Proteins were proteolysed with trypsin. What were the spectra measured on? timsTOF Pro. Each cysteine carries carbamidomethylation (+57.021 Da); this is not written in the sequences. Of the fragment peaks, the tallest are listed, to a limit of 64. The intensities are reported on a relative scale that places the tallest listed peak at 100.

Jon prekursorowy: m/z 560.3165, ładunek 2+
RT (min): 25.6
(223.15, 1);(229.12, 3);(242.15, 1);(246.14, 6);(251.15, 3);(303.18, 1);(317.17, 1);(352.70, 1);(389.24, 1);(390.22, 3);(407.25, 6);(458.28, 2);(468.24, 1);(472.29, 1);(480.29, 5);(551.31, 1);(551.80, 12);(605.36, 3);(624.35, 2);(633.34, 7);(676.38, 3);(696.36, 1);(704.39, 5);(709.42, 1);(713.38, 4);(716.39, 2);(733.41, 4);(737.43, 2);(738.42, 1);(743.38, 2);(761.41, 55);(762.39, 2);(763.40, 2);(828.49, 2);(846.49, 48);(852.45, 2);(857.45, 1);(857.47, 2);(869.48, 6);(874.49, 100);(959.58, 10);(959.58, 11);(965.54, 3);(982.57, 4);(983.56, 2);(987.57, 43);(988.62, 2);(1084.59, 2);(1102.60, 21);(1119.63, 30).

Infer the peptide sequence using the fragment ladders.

Precursor m/z = 560.3165, charge = 2+, neutral mass = 1118.618 Da.

y ions, from the C-terminus, starting at water plus a proton (19.018):
y2 246.14: +227.12 = a gap, perhaps A + R, or L/I + N, or Q + V
y? 713.38: +467.24 = an unresolved gap
y? 869.48: +156.10 = R
y? 982.57: +113.09 = L/I
From the end of the y ladder to the whole peptide (MH+): 137.06 = H

b ions read from the N-terminal end; the starting point is a proton (1.007):
b2 251.15: +250.14 = a gap, perhaps H + L/I
b3 407.25: +156.10 = R
b5 633.34: +226.09 = a gap, perhaps E + P
b6 704.39: +71.05 = A
b7 761.41: +57.02 = G
b8 874.49: +113.08 = L/I
b9 987.57: +113.08 = L/I
Delta mass, final b ion to full peptide (MH+ minus water): 114.05 = N

That gives HLR[226.09]AGLLN; these steps do not settle the rest. Leu and Ile weigh the same, so both are written L.

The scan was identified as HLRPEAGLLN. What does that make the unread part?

226.09 Da is PE, whose residues add up to 226.095.
Whole peptide: calculated 1118.620 Da, measured 1118.618.

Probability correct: 99%
Ions assigned:
223.15,a2
229.12,y2-NH3
242.15,int(AGL)
246.14,y2
251.15,b2
352.70,b6²⁺
389.24,b3-H2O
390.22,b3-NH3
407.25,b3
468.24,int(PEAGL)
551.31,parent-H2O²⁺
551.80,parent-NH3²⁺
605.36,a5
633.34,b5
676.38,a6
696.36,y7-NH3
704.39,b6
713.38,y7
733.41,a7
761.41,b7
846.49,a8
852.45,y8-NH3
857.47,b8-NH3
869.48,y8
874.49,b8
959.58,a9
965.54,y9-NH3
982.57,y9
987.57,b9
1119.63,parent